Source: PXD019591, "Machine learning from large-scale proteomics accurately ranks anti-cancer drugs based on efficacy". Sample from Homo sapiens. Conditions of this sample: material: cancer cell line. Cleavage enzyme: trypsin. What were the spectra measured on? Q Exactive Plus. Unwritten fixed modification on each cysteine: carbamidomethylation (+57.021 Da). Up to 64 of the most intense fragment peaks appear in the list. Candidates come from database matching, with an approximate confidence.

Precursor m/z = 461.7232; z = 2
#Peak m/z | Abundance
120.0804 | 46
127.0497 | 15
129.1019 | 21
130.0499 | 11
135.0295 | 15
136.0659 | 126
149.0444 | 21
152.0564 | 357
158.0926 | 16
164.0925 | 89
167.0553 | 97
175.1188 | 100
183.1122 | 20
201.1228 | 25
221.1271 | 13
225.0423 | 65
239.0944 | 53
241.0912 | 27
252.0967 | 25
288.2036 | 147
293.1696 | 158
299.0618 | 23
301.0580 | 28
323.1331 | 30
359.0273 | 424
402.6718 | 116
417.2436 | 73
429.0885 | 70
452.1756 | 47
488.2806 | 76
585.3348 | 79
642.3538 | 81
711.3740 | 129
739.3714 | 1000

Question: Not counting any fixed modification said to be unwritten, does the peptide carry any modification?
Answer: The answer is yes: phosphorylation on S2.

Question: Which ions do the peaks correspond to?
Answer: 293.1696 is y5++, 288.2036 is y2, 711.3740 is y7-H3PO4, 175.1188 is y1, 642.3538 is y6, 585.3348 is y5, 488.2806 is y4, 417.2436 is y3, 183.1122 is b2-H3PO4, 158.0926 is y1-NH3

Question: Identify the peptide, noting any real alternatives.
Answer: LS(+79.97)GPAELR
Match probability: 99%
Not ruled out: none

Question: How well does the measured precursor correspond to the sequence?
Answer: The error is -0.3 ppm relative to the theoretical m/z of 461.7233.

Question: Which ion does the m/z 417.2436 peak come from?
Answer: The peak at m/z 417.2436 is the ion y3, which here means the last 3 residues (ELR), charge 1+.

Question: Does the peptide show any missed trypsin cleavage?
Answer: Missed cleavages: none.

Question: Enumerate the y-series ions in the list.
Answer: y1, y2, y3, y4, y5 and y6.